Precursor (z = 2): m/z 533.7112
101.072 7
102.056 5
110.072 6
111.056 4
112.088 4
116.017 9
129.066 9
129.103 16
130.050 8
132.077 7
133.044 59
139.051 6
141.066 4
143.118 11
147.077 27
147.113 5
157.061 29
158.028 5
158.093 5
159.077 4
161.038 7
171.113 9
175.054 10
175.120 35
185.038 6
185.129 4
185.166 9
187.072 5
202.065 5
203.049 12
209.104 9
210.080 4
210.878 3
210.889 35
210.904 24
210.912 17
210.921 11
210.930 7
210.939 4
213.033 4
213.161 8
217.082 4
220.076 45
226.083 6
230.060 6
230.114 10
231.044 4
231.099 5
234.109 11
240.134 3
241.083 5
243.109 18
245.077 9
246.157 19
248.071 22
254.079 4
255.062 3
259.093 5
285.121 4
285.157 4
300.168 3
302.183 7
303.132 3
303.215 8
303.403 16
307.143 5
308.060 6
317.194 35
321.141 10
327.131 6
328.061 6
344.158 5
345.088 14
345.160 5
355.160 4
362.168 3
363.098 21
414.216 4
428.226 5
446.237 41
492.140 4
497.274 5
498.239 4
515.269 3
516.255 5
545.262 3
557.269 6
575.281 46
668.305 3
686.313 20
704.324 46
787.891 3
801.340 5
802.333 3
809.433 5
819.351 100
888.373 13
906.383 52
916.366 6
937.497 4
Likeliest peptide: C[Carbamidomethyl]SDEEEAAR
Chance of being right: 0.99
Modified residues: carbamidomethylation on C1
Molecular formula: C39H63N13O20S
Monoisotopic mass: 1065.4033 Da
Mass error: +4.3 ppm
Share of listed intensity explained: 54%
Fragment assignments: 175.120 (y1 +R) | 246.157 (y2 +A) | 317.194 (y3 +A) | 446.237 (y4 +E) | 575.281 (y5 +E) | 704.324 (y6 +E) | 819.351 (y7 +D) | 906.383 (y8 +S) | 248.071 (b2 +C[Carbamidomethyl]S) | 363.098 (b3 +D) | 492.140 (b4 +E) | 158.093 (y1-NH3) | 300.168 (y3-NH3) | 428.226 (y4-H2O) | 557.269 (y5-H2O) | 686.313 (y6-H2O) | 801.340 (y7-H2O) | 888.373 (y8-H2O) | 230.060 (b2-H2O) | 345.088 (b3-H2O) | 133.044 (a1) | 220.076 (a2) | 217.082 (internal-DE-CO) | 231.099 (internal-EE-CO) | 241.083 (internal-EE-H2O) | 245.077 (internal-DE) | 259.093 (internal-EE) | 102.056 (imm E) | 112.088 (imm R-NH3)

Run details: The biological source of the sample is Drosophila melanogaster. Proteins were cut into peptides with trypsin. Fragment ions were generated by HCD.